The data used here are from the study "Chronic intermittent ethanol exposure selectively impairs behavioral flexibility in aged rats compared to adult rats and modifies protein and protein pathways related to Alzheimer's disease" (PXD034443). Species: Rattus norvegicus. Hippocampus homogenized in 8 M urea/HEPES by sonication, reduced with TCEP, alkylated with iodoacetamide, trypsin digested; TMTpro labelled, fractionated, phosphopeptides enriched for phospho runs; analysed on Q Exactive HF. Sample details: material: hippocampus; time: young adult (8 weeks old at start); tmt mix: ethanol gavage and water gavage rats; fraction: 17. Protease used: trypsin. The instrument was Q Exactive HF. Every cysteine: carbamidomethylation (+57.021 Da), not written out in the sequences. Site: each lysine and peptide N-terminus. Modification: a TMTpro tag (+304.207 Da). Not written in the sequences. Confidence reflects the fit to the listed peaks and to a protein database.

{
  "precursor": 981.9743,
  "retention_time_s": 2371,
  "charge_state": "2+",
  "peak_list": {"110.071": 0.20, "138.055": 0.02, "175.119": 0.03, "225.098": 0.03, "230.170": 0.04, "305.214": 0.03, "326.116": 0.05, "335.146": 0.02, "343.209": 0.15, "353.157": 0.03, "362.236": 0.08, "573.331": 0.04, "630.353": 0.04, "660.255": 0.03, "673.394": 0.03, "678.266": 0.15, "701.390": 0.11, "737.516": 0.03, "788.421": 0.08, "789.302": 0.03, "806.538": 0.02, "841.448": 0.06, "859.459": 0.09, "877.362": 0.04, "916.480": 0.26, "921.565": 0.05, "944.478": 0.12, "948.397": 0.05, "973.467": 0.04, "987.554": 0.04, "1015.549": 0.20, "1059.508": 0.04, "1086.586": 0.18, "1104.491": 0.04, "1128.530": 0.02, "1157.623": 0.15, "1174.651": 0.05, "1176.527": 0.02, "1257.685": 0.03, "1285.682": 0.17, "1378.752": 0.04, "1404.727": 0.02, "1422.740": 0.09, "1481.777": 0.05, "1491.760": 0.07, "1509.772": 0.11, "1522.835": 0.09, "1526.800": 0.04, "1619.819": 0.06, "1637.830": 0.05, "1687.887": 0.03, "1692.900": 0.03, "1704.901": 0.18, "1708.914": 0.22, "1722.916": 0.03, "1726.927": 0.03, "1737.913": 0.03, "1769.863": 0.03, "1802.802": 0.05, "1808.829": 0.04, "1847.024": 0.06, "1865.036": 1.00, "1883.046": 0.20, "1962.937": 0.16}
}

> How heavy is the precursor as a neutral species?
Using (m/z − 1.00728) × 2, the mass is 1961.934 Da.

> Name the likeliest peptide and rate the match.
GPNGASAGVAAQHSQCF, almost certain

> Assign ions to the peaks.
326.116: y2, 678.266: y5, 877.362: y7, 948.397: y8, 1104.491: y10, 362.236: b1, 573.331: b3, 630.353: b4, 701.390: b5, 788.421: b6, 859.459: b7, 916.480: b8, 1015.549: b9, 1086.586: b10, 1157.623: b11, 1285.682: b12, 1422.740: b13, 1509.772: b14, 1637.830: b15, 660.255: y5-H2O, 789.302: y6-NH3, 841.448: b7-H2O, 1404.727: b13-H2O, 1491.760: b14-H2O, 1619.819: b15-H2O, 673.394: a5, 987.554: a9, 1257.685: a12, 1481.777: a14, 973.467: prec-NH3 2+, 1962.937: prec, 225.098: int HS, 335.146: int QHS-H2O, 353.157: int QHS, 110.071: imm H, 305.214: tag ion

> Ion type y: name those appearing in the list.
y2, y5, y7, y8 and y10.

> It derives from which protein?
Pyruvate dehydrogenase E1 component subunit beta, mitochondrial (Pdhb, P49432), residues 146 to 162.

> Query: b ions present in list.
b1, b3, b4, b5, b6, b7, b8, b9, b10, b11, b12, b13, b14 and b15.